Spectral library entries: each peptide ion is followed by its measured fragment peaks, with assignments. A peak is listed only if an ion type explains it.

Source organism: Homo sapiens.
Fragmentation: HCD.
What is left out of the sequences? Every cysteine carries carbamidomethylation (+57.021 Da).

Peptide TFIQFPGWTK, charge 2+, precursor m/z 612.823
120.081 14 (immonium F)
129.102 5 (y(1)-H2O)
130.086 3 (y(1)-NH3)
147.112 5 (y(1))
155.081 2 (internal PG)
159.091 7 (immonium W)
221.128 100 (a(2))
231.112 1 (b(2)-H2O)
242.149 12 (internal IQ)
248.160 6 (y(2))
249.123 53 (b(2))
276.134 1 (internal QF)
294.660 1 (y(5)++)
341.160 9 (internal PGW)
362.206 5 (b(3))
389.218 4 (internal FIQ)
434.238 5 (y(3))
442.206 7 (internal PGWT)
488.226 3 (internal FPGW)
491.260 6 (y(4))
570.306 5 (y(5)-H2O)
588.313 69 (y(5))
735.379 40 (y(6))
845.430 9 (y(7)-H2O)
846.412 23 (y(7)-NH3)
863.436 15 (y(7))
976.523 25 (y(8))
Conf.: 99%